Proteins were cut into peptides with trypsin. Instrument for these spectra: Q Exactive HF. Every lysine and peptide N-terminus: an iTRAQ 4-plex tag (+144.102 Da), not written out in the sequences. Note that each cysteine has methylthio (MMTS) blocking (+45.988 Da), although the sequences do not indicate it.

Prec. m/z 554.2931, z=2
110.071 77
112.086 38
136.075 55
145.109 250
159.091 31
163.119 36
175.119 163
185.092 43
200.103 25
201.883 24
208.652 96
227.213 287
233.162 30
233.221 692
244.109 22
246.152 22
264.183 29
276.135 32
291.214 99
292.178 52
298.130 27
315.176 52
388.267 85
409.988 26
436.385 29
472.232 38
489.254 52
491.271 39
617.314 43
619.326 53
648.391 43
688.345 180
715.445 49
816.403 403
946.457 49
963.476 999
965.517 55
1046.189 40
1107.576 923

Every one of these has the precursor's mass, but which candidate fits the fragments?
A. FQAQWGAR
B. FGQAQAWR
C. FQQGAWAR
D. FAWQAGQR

A
Totals of matched b and y ions: 9 for A, 3 for B, 5 for C and 3 for D.

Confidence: high, 99%
Assignments:
R-NH3 immonium 112.086
whole tag 145.109
W immonium 159.091
y1 175.119
y2 246.152
a1 264.183
b1 292.178
y4-NH3 472.232
y4 489.254
b3 491.271
y5 617.314
b4 619.326
y6 688.345
y7 816.403
precursor 1107.576